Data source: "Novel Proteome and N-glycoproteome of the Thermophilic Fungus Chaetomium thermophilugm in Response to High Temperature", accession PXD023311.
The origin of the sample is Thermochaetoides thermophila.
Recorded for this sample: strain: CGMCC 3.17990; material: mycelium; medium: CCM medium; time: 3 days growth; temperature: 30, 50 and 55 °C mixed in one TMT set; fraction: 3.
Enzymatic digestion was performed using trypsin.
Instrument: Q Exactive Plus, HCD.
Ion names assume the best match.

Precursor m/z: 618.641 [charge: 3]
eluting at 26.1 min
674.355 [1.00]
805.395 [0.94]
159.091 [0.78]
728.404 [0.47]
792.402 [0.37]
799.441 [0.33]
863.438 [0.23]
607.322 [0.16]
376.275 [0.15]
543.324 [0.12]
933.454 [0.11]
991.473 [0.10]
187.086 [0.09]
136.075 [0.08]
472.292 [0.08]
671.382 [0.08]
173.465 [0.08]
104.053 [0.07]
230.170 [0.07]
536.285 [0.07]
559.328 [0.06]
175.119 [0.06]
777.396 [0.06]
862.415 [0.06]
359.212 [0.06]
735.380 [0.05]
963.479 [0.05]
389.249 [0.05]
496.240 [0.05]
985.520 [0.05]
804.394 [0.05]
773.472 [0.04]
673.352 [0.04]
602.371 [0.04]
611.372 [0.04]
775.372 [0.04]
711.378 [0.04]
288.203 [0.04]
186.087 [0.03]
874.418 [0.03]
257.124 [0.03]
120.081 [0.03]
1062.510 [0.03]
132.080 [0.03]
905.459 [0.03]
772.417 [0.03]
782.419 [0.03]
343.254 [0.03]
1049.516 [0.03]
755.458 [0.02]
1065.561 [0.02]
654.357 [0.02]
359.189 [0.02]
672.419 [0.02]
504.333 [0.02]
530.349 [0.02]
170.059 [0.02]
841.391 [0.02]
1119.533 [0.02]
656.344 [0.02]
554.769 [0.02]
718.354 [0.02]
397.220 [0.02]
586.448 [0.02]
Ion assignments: y1 +R = 175.119 | y2 +L = 288.203 | y3 +T = 389.249 | y4 +M(+15.99) = 536.285 | y5 +A = 607.322 | y6 +Q = 735.380 | y7 +G = 792.402 | y8 +A = 863.438 | y9 +W = 1049.516 | b1 +(+229.16)-E = 359.212 | b2 +I = 472.292 | b3 +S = 559.328 | b4 +D = 674.355 | b5 +M = 805.395 | b6 +W = 991.473 | b7 +A = 1062.510 | b8 +G = 1119.533 | y5-CH4SO = 543.324 | y6-CH4SO = 671.382 | y6-NH3 = 718.354 | y6-H2O 2+ = 359.189 | y7-CH4SO = 728.404 | y7-NH3 = 775.372 | y8-CH4SO = 799.441 | y9-CH4SO = 985.520 | b4-H2O = 656.344 | a5 = 777.396 | a6 = 963.479 | internal-GQ = 186.087 | internal-AGQ = 257.124 | immonium M = 104.053 | immonium W = 159.091 | whole tag = 230.170
Best candidate: (+229.16)-EISDMWAGQAM(+15.99)TLR
Conf.: 99%
Next best: n/a
Calculated monoisotopic mass: 1852.9014 Da | Matched intensity: 81% | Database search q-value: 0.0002 | Protein's organism: Chaetomium thermophilum | Precursor neutral mass: 1852.901 Da | Stretches of unproven order: none